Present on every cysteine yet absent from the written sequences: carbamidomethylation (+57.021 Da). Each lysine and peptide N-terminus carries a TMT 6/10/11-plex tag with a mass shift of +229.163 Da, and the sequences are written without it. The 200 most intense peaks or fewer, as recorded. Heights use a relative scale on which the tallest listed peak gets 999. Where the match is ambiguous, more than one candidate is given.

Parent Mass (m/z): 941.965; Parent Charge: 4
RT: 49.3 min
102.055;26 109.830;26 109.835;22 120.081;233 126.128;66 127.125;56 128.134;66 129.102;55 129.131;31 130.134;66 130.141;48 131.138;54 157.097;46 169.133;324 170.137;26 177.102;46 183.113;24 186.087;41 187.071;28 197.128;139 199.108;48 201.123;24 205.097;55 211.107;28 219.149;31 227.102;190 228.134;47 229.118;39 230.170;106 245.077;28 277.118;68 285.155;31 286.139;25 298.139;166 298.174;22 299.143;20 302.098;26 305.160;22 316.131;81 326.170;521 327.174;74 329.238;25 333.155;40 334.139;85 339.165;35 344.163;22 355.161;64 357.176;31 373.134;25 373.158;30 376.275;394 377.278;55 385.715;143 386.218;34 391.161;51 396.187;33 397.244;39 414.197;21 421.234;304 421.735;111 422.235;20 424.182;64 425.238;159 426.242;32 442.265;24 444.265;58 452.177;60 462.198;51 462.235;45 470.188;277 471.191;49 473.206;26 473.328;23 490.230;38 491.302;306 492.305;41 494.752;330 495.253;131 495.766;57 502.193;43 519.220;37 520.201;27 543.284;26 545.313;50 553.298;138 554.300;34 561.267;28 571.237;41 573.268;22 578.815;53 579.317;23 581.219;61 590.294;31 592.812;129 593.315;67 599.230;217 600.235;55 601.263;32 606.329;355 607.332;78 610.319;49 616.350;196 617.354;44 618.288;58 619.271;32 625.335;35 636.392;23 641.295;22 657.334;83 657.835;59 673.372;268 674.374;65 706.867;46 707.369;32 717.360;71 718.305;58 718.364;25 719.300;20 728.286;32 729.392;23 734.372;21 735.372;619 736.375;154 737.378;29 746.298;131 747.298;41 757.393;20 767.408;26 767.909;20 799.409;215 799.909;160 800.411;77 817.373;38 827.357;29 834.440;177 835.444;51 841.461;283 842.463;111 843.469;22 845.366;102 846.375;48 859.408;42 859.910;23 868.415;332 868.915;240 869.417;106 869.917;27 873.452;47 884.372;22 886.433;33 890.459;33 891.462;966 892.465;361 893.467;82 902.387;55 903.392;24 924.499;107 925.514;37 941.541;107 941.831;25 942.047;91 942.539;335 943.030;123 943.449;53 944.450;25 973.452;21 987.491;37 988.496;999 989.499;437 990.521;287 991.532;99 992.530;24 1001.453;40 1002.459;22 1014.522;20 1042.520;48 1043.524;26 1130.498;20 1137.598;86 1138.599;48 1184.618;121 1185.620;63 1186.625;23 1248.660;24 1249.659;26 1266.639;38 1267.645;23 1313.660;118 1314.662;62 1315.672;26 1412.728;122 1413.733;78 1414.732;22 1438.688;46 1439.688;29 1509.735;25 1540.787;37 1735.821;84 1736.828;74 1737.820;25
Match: VDTAGPAM[+15.9949]PVEVQGFEGVPEAGDEFVGVEDDK
Conf.: almost certain
Modified residues: oxidation on M8
Monoisotopic mass: 3763.8180 Da
Intensity explained: 73%
Cleavages seen: 23 of 31
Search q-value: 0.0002
Order taken from the database: P6-A7, P9-V10, G14-V18, P19-E20, G22-D23
Matched peaks: 102.055: immonium E; 120.081: immonium F; 126.128: reporter; 127.125: reporter; 128.134: reporter; 129.102: internal-GV-CO; 129.131: reporter; 130.134: reporter; 130.141: reporter; 131.138: reporter; 157.097: internal-GV; 169.133: internal-PV-CO; 170.137: internal-PV-CO iso1; 177.102: internal-GF-CO; 186.087: internal-QG; 187.071: internal-EG; 197.128: internal-PV; 199.108: internal-PE-CO; 201.123: internal-VE-CO; 205.097: internal-GF; 211.107: internal-VE-H2O; 227.102: internal-PE; 228.134: internal-VQ; 229.118: internal-VE; 230.170: whole tag; 245.077: internal-DE; 277.118: internal-FE; 285.155: internal-VQG; 286.139: internal-EGV; 298.139: internal-PEA; 299.143: internal-PEA iso1; 302.098: internal-GDE; 316.131: internal-PAM[+15.9949]; 326.170: internal-PVE; 327.174: internal-PVE iso1; 329.238: b1; 333.155: internal-QGF; 334.139: internal-GFE; 339.165: internal-EVQ-H2O; 344.163: internal-M[+15.9949]PV; 355.161: internal-PEAG; 357.176: internal-EVQ; 373.134: internal-EAGD; 376.275: y1; 377.278: y1 iso1; 391.161: internal-GFEG; 414.197: internal-EVQG; 425.238: internal-PVEV; 426.242: internal-PVEV iso1; 444.265: b2; 462.198: internal-QGFE; 470.188: internal-PEAGD; 471.191: internal-PEAGD iso1; 473.206: internal-M[+15.9949]PVE; 491.302: y2; 492.305: y2 iso1; 495.766: y7 2+; 545.313: b3; 553.298: internal-PVEVQ; 554.300: internal-PVEVQ iso1; 599.230: internal-PEAGDE; 600.235: internal-PEAGDE iso1; 606.329: y3; 607.332: y3 iso1; 610.319: internal-PVEVQG; 616.350: b4; 617.354: b4 iso1; 641.295: internal-PAM[+15.9949]PVE; 673.372: b5; 674.374: b5 iso1; 717.360: y4-H2O; 718.364: y4-H2O iso1; 735.372: y4; 736.375: y4 iso1; 737.378: y4 iso2; 834.440: y5; 835.444: y5 iso1; 841.461: b7; 842.463: b7 iso1; 843.469: b7 iso2; 859.408: y14-H2O 2+; 859.910: y14-H2O 2+ iso1; 868.415: y14 2+; 868.915: y14 2+ iso1; 869.417: y14 2+ iso2; 869.917: y14 2+ iso3; 873.452: y6-H2O; 891.462: y6; 892.465: y6 iso1; 893.467: y6 iso2; 924.499: b8-CH4SO; 988.496: b8; 989.499: b8 iso1; 990.521: y7; 991.532: y7 iso1; 992.530: y7 iso2; 1137.598: y8; 1138.599: y8 iso1; 1184.618: b10; 1185.620: b10 iso1; 1186.625: b10 iso2; 1249.659: b11-CH4SO; 1266.639: y9; 1267.645: y9 iso1; 1313.660: b11; 1314.662: b11 iso1; 1315.672: b11 iso2; 1412.728: b12; 1413.733: b12 iso1; 1414.732: b12 iso2; 1438.688: y11; 1439.688: y11 iso1; 1509.735: y12; 1540.787: b13; 1735.821: y14; 1736.828: y14 iso1; 1737.820: y14 iso2

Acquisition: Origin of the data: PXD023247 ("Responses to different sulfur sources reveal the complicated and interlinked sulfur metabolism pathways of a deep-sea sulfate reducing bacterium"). The sample under study is from Oceanidesulfovibrio marinus. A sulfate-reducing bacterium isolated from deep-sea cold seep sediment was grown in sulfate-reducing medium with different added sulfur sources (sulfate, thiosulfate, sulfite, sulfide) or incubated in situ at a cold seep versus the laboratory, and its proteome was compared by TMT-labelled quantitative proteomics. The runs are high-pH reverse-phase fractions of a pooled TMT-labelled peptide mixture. Conditions of this sample: run type: fraction series; strain: CS1; material: cells. Protein digestion was performed with trypsin. The measurements used Q Exactive Plus as the mass spectrometer and HCD for fragmentation.